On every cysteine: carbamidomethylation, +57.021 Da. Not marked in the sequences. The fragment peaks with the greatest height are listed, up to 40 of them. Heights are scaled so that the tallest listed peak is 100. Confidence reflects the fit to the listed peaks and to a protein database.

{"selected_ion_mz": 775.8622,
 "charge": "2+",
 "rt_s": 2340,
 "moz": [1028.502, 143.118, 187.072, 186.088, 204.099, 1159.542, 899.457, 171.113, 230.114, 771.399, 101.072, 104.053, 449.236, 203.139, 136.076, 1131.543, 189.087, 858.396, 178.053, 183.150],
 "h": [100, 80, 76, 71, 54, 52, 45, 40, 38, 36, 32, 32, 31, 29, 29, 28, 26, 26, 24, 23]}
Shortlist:
- AVSDRELQEMSTQG, probable
Mods: none; Calculated mass: 1549.7042 Da; Precursor error: +3.6 ppm; Share of listed intensity explained: 81%; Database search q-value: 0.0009; Protein: Clusterin (CLU, Q29482); Location: 24-37; Organism: Equus caballus; Neutral mass: 1549.710 Da; Stretches of unproven order: A1-V2, S3-L7, S11-T12, Q13-G14
Interpreted peaks: 101.072 = imm(Q); 104.053 = imm(M); 143.118 = a2; 171.113 = b2; 186.088 = y2-18; 187.072 = y2-17; 189.087 = int ST; 204.099 = y2; 230.114 = int TQ; 771.399 = b7; 899.457 = b8; 1028.502 = b9; 1131.543 = a10; 1159.542 = b10

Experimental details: Source species: Equus caballus. The sample: material: synovial fluid; extract: ProteoMiner depleted. Cleavage enzyme: trypsin. These spectra were measured on Q Exactive.